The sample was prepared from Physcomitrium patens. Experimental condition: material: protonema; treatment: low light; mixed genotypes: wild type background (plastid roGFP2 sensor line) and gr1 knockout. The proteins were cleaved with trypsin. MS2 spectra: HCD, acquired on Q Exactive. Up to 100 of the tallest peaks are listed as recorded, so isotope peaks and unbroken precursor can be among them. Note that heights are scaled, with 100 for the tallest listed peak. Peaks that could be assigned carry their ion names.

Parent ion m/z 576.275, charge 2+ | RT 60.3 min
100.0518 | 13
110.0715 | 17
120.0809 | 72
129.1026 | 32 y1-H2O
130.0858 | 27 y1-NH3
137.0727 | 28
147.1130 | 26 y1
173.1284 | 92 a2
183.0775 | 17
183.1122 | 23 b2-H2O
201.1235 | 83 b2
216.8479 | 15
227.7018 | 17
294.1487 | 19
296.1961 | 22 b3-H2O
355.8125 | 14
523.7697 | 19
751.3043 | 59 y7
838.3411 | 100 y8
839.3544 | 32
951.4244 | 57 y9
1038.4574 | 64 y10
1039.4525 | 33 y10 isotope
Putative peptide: ISLSSEDDSAK
How sure: almost certain, 99%
Also possible: n/a
PTMs: none
Chemical formula: C46H78N12O22
Theoretical neutral mass: 1150.5354 Da
From protein: Endoplasmin homolog (LOC112291538, A9SVT7)
Residues: 731-741
Organism: Physcomitrium patens
Observed mass: 1150.535 Da
Residues the ladder does not order: S5-A10